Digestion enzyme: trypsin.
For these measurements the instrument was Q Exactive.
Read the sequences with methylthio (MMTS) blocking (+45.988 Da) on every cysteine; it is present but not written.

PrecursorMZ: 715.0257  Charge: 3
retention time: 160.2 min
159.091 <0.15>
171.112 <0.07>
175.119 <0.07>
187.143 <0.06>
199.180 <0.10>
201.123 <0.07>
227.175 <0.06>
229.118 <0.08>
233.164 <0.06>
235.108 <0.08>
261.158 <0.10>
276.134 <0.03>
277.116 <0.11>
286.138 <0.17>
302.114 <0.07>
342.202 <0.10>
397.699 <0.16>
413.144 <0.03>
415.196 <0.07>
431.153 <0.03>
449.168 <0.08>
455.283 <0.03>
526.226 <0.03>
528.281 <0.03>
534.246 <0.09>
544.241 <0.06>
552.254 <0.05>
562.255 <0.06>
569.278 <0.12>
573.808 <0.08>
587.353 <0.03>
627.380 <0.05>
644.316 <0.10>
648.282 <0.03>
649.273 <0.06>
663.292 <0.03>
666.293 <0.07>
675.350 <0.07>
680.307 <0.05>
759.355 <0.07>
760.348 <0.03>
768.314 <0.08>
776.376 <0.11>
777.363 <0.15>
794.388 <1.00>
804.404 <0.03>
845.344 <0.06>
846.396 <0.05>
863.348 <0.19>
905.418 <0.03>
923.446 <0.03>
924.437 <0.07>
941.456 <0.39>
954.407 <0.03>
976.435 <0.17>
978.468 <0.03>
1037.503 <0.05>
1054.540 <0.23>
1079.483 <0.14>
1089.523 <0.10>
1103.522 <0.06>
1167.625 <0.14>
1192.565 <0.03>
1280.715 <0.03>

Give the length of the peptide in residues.
Its length is 18 residues.

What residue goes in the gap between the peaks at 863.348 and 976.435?
Difference 113.087, in line with leucine or isoleucine (L/I) (residue mass 113.084).

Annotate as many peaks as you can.
159.091 Imm-W
171.112 b2
199.180 int(IL-28)
201.123 int(DI-28)
227.175 int(IL)
229.118 int(DI)
261.158 y2
277.116 int(FE)
286.138 b3
302.114 int(WD)
342.202 int(DIL)
397.699 y7^2
413.144 int(EWD-18)
415.196 b4-18
431.153 int(EWD)
449.168 int(GDFE)
455.283 int(DILL)
528.281 int(WDIL)
544.241 b5-18
552.254 y5-17
562.255 b5
569.278 y5
648.282 int(PQGNHN)
680.307 y6-17
777.363 y7-17
794.388 y7
845.344 b7-18
863.348 b7
924.437 y8-17
941.456 y8
976.435 b8
978.468 y16-17^2
1037.503 y9-17
1054.540 y9
1089.523 b9
1167.625 y10
1280.715 y11

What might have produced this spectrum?
1) IGDFEWDILLFPQGNHNK 99%

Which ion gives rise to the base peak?
That peak, m/z 794.388, is y7: the last 7 residues (PQGNHNK), charge 1+.

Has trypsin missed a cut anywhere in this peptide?
None present.

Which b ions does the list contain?
b2, b3, b5, b7, b8 and b9.